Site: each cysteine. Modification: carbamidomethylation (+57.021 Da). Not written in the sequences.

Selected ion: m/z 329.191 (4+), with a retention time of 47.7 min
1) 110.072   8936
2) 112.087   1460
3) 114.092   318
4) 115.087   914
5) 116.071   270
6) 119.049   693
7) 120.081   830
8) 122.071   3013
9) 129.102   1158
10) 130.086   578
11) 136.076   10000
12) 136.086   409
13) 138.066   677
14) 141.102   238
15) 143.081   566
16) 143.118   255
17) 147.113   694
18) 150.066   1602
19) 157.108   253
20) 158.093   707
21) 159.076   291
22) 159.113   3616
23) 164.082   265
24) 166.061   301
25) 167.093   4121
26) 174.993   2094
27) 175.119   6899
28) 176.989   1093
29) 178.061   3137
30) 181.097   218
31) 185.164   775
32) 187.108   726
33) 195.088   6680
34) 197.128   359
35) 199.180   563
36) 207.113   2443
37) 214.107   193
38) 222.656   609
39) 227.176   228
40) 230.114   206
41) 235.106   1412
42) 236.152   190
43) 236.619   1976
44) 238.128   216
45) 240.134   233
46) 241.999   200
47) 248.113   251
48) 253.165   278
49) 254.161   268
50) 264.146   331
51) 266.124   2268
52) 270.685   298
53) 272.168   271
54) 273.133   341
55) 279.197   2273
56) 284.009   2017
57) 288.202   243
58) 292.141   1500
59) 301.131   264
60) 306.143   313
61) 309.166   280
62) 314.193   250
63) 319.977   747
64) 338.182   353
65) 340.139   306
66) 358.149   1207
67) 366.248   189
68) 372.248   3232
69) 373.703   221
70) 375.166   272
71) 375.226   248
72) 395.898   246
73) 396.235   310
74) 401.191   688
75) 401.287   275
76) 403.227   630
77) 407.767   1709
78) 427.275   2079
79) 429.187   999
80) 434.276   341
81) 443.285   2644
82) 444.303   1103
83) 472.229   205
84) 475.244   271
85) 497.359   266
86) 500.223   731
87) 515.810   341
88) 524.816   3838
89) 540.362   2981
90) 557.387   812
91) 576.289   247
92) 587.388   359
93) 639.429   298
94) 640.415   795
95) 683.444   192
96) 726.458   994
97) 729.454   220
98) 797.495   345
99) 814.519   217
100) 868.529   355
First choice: AGHYAASVIIRR - confident, 99%
Monoisotopic mass: 1312.7364 Da; Explained intensity: 72%; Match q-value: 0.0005; Protein match: Adenosine kinase (Adk, P55264); Protein positions: 338-349; Residues the ladder does not order: A1-G2, S7-V8, I10-R11
Annotation:
y1 175.119
y3 444.303
y3++ 222.656
y4 557.387
y4++ 279.197
y6++ 372.248
y7 814.519
y7++ 407.767
y8++ 443.285
y9++ 524.816
y10+++ 395.898
b3 266.124
b4 429.187
b5 500.223
y1-H2O 157.108
y1-NH3 158.093
y2-NH3 314.193
y3-NH3 427.275
y4-NH3 540.362
y4-NH3++ 270.685
y5-NH3 639.429
y6-NH3 726.458
y7-NH3 797.495
y8-NH3 868.529
y8-H2O++ 434.276
y9-H2O++ 515.810
b3-H2O 248.113
a3 238.128
a4 401.191
a5 472.229
internal-AA-CO 115.087
internal-AA 143.081
internal-AS 159.076
internal-SV-CO 159.113
internal-GH-CO 167.093
internal-SV 187.108
internal-GH 195.088
internal-II-CO 199.180
internal-YA-CO 207.113
internal-II 227.176
internal-AAS 230.114
internal-YA 235.106
internal-HY-CO 273.133
internal-HY 301.131
internal-YAA 306.143
internal-GHY 358.149
imm. H 110.072
imm. R-NH3 112.087
imm. Y 136.076
y10+++ isotope 396.235

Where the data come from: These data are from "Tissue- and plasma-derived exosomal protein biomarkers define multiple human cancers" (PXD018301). Species in the dataset: Homo sapiens and Mus musculus. The study profiles the proteome of exosomes and exomeres from cancer cell lines, tissue explants, plasma and other bodily fluids to find pan-exosome markers and cancer-specific exosomal protein biomarkers. The sample: material: exosomes from cell culture supernatant; extract: sequential ultracentrifugation, tryptic digest. Proteins were digested with trypsin. Tandem mass spectra were obtained by HCD.